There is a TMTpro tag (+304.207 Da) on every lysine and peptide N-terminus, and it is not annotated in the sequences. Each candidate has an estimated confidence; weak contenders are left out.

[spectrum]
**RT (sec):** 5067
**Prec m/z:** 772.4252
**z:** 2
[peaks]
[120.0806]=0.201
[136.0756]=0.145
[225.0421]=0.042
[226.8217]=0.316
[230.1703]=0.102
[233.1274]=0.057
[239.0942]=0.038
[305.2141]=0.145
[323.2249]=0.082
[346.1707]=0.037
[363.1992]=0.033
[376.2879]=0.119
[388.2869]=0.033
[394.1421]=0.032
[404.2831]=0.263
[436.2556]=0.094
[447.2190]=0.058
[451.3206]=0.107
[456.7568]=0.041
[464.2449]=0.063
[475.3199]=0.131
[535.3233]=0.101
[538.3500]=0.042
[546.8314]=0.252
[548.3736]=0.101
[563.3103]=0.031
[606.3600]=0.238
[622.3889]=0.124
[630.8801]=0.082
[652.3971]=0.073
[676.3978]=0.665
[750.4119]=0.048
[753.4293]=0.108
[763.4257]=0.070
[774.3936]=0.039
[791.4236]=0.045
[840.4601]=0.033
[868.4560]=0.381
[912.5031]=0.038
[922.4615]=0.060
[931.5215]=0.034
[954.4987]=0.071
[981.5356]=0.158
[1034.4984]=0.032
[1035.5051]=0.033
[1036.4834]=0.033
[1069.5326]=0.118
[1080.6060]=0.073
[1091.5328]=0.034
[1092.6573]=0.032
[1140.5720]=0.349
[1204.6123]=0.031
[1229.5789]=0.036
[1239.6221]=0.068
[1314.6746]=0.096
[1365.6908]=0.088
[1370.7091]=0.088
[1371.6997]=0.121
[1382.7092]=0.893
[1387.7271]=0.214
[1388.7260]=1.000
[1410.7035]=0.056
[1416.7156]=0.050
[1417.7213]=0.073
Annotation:
  363.1992 y3
  464.2449 y4
  563.3103 y5
  676.3978 y6
  791.4236 y7
  922.4615 y8
  1069.5326 y9
  1140.5720 y10
  404.2831 b1
  475.3199 b2
  622.3889 b3
  753.4293 b4
  868.4560 b5
  981.5356 b6
  1080.6060 b7
  346.1707 y3-NH3
  447.2190 y4-NH3
  774.3936 y7-NH3
  376.2879 a1
  840.4601 a5
  763.4257 p-H2O²⁺
  394.1421 int(FMD)
  120.0806 immonium F
  305.2141 intact tag
Top candidate: VAFMDLVTSTR
Estimated confidence: firm
Modified residues: only the fixed ones
Chemical formula: C62[13C]7H115N15[15N]2O20S
Calculated monoisotopic mass: 1542.8401 Da
Precursor mass error: -2.7 ppm
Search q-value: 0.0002
Protein: YARHG domain-containing protein (Bd2480, Q6MKC2)
Observed mass: 1542.836 Da
Order taken from the database: S9-R11

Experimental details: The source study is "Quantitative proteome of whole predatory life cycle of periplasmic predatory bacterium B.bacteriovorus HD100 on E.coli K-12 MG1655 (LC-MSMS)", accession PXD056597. In terms of species, the sample is from Bdellovibrio bacteriovorus HD100. Conditions of this sample: strain: HD100 and K-12 MG1655; material: cell pellet; genotype: wild type; medium: Ca/HEPES buffer. Proteins were cut into peptides with trypsin. The instrument in this experiment was Orbitrap Fusion Lumos.